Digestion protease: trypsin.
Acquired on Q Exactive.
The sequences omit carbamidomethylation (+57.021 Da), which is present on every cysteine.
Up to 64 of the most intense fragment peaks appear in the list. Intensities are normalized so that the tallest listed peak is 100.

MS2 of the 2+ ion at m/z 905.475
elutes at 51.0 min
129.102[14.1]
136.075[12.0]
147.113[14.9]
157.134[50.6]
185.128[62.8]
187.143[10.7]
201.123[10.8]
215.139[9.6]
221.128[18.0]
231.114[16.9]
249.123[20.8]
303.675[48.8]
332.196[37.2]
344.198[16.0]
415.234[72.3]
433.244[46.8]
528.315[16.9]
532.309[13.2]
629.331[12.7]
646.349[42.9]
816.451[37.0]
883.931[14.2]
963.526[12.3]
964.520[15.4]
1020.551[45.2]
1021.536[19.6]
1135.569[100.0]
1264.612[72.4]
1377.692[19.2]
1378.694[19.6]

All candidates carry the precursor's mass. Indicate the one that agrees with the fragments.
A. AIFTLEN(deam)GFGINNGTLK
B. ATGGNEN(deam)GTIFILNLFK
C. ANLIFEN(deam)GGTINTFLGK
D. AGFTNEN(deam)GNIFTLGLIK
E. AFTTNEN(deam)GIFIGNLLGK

A, peptide AIFTLEN(deam)GFGINNGTLK. Matched fragment ions of the b and y series: 12 for A, 1 for B, 1 for C, 1 for D and 1 for E.

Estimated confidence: 98%
Peak assignments: 129.10 (y1-H2O); 147.11 (y1); 157.13 (a2); 185.13 (b2); 187.14 (int. TL-CO); 215.14 (int. TL); 221.13 (int. FT-CO); 231.11 (int. FT-H2O); 249.12 (int. FT); 332.20 (b3); 415.23 (b4-H2O); 433.24 (b4); 528.32 (b5-H2O); 532.31 (y5); 629.33 (y6-NH3); 646.35 (y6); 816.45 (y8); 963.53 (y9); 1020.55 (y10); 1135.57 (y11); 1264.61 (y12); 1377.69 (y13); 1378.69 (y13 iso1)